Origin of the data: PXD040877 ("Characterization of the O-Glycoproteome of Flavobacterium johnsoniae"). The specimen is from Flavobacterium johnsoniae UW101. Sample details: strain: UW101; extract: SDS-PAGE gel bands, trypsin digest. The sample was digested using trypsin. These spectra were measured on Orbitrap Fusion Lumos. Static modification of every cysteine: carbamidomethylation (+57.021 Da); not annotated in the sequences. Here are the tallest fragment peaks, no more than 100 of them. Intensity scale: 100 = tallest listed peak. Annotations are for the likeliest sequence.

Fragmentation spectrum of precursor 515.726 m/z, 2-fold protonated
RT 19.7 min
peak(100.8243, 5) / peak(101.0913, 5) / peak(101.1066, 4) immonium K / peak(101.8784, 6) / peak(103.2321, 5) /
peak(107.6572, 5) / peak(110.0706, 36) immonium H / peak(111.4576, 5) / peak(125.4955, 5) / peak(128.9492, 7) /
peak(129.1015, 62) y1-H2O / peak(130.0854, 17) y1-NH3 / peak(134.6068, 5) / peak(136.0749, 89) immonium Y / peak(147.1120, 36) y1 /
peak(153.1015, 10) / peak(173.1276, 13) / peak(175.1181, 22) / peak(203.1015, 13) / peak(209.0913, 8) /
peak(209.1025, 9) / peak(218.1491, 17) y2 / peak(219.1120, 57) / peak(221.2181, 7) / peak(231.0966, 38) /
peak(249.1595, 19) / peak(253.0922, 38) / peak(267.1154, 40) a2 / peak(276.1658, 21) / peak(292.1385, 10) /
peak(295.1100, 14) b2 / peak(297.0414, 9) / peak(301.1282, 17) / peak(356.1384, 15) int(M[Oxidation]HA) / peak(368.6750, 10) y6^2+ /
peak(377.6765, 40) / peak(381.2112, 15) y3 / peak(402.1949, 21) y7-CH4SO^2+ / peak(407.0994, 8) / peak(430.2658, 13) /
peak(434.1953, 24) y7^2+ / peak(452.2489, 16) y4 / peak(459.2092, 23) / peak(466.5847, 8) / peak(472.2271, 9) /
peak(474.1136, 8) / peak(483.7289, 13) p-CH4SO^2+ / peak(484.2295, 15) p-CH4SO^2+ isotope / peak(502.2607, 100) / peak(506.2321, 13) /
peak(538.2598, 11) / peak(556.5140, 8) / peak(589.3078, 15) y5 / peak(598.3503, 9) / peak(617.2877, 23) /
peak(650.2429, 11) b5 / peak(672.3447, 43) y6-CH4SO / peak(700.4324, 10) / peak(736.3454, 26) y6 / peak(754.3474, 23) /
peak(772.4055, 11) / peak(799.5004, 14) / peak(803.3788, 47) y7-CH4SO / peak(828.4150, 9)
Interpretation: YMM[Oxidation]HAYAK
Est. probability: 99%
Modifications: oxidation on M3; Chemical formula: C46H67N11O12S2; Monoisotopic mass: 1029.4412 Da; Bond coverage: 7 of 7; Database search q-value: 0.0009; Protein: SprE (sprE, A1E5T9)